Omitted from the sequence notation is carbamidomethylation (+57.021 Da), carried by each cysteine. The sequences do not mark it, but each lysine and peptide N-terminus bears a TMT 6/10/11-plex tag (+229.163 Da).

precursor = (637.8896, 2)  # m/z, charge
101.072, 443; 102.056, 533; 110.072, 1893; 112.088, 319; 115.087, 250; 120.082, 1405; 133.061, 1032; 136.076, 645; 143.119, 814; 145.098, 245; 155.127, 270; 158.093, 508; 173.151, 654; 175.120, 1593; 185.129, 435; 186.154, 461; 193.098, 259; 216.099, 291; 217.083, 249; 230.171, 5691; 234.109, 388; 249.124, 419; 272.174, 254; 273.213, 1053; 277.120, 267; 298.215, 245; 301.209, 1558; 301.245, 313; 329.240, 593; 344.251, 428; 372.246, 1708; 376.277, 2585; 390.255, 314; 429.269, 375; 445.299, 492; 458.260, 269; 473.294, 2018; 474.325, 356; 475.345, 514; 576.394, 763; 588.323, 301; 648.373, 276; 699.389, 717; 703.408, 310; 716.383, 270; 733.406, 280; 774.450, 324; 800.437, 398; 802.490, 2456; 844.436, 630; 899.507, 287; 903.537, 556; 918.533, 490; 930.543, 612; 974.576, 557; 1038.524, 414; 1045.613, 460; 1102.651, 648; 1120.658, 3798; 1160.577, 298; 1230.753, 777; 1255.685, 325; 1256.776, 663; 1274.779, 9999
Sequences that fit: {"AATPETVK": 0.99}
Modifications: only the fixed ones
Theoretical neutral mass: 1273.7647 Da
Bonds covered: 6 of 7
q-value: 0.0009
Neutral mass: 1273.765 Da
Identified fragments:
102.056,imm. E
230.171,cleaved tag
273.213,a(1)
301.209,b(1)
344.251,a(2)
372.246,b(2)
376.277,y(1)
445.299,a(3)
473.294,b(3)
475.345,y(2)
576.394,y(3)
699.389,b(5)
800.437,b(6)
802.490,y(5)
899.507,b(7)
903.537,y(6)
974.576,y(7)
1274.779,precursor

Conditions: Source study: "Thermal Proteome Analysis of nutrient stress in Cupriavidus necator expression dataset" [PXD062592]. The sample comes from Cupriavidus necator H16. Sample details: strain: H16; material: cells. Proteins were subjected to digestion with trypsin. Recorded on Q Exactive. Fragment m/z values are singly charged equivalents where a charge could be assigned, and as recorded otherwise.